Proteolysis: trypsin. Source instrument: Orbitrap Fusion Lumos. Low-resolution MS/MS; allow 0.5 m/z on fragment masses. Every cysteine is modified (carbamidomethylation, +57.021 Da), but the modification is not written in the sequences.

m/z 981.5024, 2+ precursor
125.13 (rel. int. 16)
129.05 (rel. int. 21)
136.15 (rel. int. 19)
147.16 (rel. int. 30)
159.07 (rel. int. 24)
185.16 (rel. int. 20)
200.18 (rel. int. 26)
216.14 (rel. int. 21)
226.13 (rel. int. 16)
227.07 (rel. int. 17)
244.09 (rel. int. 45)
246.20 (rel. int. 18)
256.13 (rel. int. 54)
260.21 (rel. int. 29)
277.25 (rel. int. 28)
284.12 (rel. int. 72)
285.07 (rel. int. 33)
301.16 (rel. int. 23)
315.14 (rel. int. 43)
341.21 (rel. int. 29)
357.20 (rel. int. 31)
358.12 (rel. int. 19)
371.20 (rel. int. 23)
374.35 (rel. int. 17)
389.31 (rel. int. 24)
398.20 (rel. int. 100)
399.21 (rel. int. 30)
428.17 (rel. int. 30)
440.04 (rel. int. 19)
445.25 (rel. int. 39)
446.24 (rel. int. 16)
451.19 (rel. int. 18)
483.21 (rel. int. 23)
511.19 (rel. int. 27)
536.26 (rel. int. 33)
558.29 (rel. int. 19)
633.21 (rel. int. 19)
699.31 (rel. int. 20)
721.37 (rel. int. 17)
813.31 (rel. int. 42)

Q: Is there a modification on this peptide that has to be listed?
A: The answer is no.

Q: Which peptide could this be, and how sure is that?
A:
- NEPWNISISAEYIAQVK [firm, 99%]

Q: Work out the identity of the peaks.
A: 244.09 b2, 445.25 y4, 147.16 y1, 428.17 y4-NH3, 341.21 b3, 159.07 Imm-W, 129.05 y1-H2O, 216.14 a2, 558.29 y5, 136.15 Imm-Y, 246.20 y2, 721.37 y6, 374.35 y3, 227.07 b2-NH3, 226.13 b2-H2O, 446.24 y4 iso1

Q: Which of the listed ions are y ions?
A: y1, y2, y3, y4, y5 and y6.

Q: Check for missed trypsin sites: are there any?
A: Count: 0.

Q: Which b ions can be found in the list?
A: b2 and b3.

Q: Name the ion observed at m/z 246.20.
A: At m/z 246.20 the ion is y2, which denotes the last 2 residues (VK), charge 1+.